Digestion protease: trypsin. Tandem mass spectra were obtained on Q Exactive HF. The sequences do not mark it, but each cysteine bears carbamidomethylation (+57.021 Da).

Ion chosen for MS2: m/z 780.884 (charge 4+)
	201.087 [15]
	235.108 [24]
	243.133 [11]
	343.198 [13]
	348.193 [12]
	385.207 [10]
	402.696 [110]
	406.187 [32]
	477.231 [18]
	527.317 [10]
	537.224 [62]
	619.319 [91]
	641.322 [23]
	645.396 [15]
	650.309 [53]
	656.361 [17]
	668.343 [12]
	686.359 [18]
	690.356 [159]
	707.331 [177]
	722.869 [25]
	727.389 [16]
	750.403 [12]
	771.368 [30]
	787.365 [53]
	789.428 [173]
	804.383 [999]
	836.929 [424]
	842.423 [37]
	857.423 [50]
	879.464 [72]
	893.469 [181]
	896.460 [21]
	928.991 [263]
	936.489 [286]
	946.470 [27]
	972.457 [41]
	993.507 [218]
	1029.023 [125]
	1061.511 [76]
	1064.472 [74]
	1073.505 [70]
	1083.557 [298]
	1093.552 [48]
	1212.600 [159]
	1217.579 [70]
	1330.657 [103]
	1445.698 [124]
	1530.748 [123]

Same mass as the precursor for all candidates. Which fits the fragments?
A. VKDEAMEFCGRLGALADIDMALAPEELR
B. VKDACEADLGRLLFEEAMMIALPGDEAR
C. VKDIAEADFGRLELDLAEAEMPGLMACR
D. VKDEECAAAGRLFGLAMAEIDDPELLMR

Answer C: VKDIAEADFGRLELDLAEAEMPGLMACR. Compare the matched b and y ions: 1 for A, 1 for B, 20 for C and 1 for D.

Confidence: high
Assignments: 201.087 is AE internal, 243.133 is LE internal, 343.198 is b3, 385.207 is IAEA internal, 402.696 is y7++, 406.187 is y3, 527.317 is b5, 537.224 is y4, 650.309 is y5, 656.361 is b6, 686.359 is b19+++, 707.331 is y6, 722.869 is b13++, 727.389 is b7, 787.365 is y7-NH3, 804.383 is y7, 836.929 is b15++, 842.423 is b8, 893.469 is b16++, 928.991 is b17++, 972.457 is b9-NH3, 993.507 is b18++, 1029.023 is b19++, 1064.472 is y9, 1093.552 is b20++